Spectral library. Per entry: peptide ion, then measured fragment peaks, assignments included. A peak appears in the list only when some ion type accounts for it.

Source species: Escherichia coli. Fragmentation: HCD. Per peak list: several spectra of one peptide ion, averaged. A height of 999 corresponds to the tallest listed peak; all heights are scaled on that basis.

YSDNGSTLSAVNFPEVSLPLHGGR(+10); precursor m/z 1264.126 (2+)
110.071 : 288 <immonium H>
120.081 : 132 <immonium F>
136.075 : 533 <immonium Y>
185.127 : 228 <y1>
195.087 : 79 <int HG>
197.128 : 61 <int TL-18>
199.107 : 70 <int PE-28>
214.118 : 57 <int VN>
215.138 : 105 <int TL>
223.107 : 75 <a2>
227.102 : 182 <int PE>
242.148 : 92 <y2>
251.102 : 84 <b2>
299.169 : 381 <y3>
326.170 : 94 <int PEV>
348.118 : 55 <b3-18>
348.202 : 81 <int PLH>
436.228 : 292 <y4>
549.312 : 68 <y5>
646.364 : 999 <y6>
759.448 : 171 <y7>
846.480 : 377 <y8>
945.548 : 239 <y9>
1074.591 : 67 <y10>
1153.626 : 87 <y11-18>
1171.643 : 886 <y11>
1318.711 : 210 <y12>
1415.729 : 56 <y13-17>
1432.754 : 287 <y13>
1531.822 : 128 <y14>
1602.857 : 84 <y15>
1689.891 : 120 <y16>
Reliability: 99%